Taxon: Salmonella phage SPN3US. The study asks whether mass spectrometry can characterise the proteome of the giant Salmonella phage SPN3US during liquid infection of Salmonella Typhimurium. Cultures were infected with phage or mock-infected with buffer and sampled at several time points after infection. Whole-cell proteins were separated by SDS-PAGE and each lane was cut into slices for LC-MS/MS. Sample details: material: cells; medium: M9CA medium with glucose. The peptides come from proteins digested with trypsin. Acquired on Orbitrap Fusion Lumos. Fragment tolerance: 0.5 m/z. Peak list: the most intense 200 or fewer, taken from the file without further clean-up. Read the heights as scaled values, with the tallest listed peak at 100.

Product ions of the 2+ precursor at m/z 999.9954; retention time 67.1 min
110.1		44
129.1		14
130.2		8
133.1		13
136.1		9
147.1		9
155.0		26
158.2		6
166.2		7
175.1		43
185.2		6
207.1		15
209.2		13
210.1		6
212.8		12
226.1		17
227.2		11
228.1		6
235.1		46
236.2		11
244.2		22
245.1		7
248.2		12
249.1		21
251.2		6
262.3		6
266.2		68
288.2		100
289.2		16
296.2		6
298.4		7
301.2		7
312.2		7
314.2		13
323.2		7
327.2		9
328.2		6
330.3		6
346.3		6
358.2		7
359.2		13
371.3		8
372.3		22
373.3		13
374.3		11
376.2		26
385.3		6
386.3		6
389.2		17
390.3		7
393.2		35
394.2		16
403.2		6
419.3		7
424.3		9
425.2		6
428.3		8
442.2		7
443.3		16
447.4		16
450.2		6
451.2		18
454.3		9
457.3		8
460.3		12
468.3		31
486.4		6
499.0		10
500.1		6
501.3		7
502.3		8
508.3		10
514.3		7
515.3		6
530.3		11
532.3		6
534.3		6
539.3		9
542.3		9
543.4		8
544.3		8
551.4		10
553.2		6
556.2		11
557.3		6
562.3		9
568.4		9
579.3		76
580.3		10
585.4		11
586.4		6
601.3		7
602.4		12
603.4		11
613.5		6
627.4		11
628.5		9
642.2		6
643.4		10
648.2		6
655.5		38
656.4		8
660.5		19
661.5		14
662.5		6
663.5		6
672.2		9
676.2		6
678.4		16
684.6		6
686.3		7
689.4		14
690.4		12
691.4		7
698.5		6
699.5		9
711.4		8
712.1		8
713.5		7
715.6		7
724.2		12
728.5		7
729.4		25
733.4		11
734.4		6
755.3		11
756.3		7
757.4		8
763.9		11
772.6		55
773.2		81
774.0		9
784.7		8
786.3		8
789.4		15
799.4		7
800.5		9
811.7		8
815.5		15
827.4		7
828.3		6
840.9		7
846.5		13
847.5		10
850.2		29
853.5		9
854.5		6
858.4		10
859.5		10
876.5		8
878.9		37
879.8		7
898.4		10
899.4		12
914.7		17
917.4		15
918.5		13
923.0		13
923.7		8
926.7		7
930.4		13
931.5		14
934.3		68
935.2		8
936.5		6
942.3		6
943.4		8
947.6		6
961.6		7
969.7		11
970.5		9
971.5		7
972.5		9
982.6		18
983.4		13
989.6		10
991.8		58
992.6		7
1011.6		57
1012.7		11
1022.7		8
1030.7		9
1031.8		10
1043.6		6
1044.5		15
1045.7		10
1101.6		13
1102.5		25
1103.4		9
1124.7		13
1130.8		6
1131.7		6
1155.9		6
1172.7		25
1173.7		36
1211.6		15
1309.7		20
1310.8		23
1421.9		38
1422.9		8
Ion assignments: {"175.1": "y(1) +R", "288.2": "y(2) +L", "403.2": "y(3) +D", "602.4": "y(5) +QA", "733.4": "y(6) +M", "846.5": "y(7) +L", "917.4": "y(8) +A", "1030.7": "y(9) +L", "1101.6": "y(10) +A", "551.4": "y(10)^2+", "1172.7": "y(11) +A", "1309.7": "y(12) +H", "655.5": "y(12)^2+", "772.6": "y(14)^2+ +PH", "878.9": "y(16)^2+ +PD", "244.2": "b(2) +DQ", "553.2": "b(5) +PDP", "827.4": "b(7) +HH", "898.4": "b(8) +A", "158.2": "y(1)-NH3", "385.3": "y(3)-H2O", "226.1": "b(2)-H2O", "323.2": "b(3)-H2O", "672.2": "b(6)-H2O", "799.4": "a(7)", "110.1": "immonium H", "734.4": "y(6) isotope"}
Likeliest peptide: DQPDPHHAALALMQADLR, high, 99%
Modifications: none
Elemental formula: C85H135N27O27S
Error: +1.1 ppm
Share of listed intensity explained: 20%
Precursor neutral mass: 1997.976 Da
Residues the ladder does not order: D1-Q2, P3-D4, Q14-A15